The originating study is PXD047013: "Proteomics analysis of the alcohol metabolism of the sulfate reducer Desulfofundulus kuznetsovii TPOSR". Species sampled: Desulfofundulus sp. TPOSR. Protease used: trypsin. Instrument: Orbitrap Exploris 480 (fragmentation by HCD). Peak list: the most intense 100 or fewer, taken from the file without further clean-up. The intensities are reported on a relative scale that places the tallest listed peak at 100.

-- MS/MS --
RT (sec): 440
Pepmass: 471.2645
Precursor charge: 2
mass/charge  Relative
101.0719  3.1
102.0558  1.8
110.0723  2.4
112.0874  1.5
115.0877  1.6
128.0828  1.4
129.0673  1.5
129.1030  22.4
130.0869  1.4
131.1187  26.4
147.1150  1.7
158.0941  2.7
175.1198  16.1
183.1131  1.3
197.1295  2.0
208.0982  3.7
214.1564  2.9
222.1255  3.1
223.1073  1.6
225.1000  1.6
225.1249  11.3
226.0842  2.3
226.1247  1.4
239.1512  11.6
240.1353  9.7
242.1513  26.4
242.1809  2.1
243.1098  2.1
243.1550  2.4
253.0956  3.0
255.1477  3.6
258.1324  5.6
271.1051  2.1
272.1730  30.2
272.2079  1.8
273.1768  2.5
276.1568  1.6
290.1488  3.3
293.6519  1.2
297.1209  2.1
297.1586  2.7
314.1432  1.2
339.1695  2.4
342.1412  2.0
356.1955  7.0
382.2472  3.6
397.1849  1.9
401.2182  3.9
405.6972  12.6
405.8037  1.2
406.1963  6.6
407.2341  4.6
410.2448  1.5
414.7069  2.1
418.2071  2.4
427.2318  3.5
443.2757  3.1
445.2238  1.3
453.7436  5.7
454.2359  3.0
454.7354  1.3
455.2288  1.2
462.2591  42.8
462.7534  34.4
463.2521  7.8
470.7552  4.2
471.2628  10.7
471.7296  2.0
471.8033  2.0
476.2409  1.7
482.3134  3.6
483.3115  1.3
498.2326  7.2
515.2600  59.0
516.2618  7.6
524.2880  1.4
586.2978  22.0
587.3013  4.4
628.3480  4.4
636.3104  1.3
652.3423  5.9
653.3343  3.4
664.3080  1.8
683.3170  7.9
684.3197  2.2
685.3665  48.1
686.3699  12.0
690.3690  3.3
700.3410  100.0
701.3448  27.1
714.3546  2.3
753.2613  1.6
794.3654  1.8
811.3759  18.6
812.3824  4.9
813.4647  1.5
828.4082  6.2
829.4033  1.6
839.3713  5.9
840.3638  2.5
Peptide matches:
- QKGLNEPR [0.99]
Modifications: none
Molecular formula: C39H68N14O13
Calculated mass: 940.5090 Da
Precursor mass error: +5.7 ppm
Bond coverage: 7 of 7
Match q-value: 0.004
Peptide ends: one end was not made by the enzyme
Order not fixed by the main ion series: none
Fragment assignments: 101.0719 -> a1, 102.0558 -> imm E, 112.0874 -> imm R-NH3, 158.0941 -> y1-NH3, 175.1198 -> y1, 239.1512 -> b2-H2O, 240.1353 -> b2-NH3, 255.1477 -> y2-NH3, 258.1324 -> y4 2+, 272.1730 -> y2, 273.1768 -> y2 13C, 297.1586 -> b3-NH3, 401.2182 -> y3, 407.2341 -> y7 2+, 410.2448 -> b4-NH3, 462.2591 -> prec-H2O 2+, 462.7534 -> prec-NH3 2+, 463.2521 -> prec-NH3 2+ 13C, 471.2628 -> prec 2+, 498.2326 -> y4-NH3, 515.2600 -> y4, 516.2618 -> y4 13C, 524.2880 -> b5-NH3, 628.3480 -> y5, 652.3423 -> b6-H2O, 653.3343 -> b6-NH3, 685.3665 -> y6, 686.3699 -> y6 13C, 813.4647 -> y7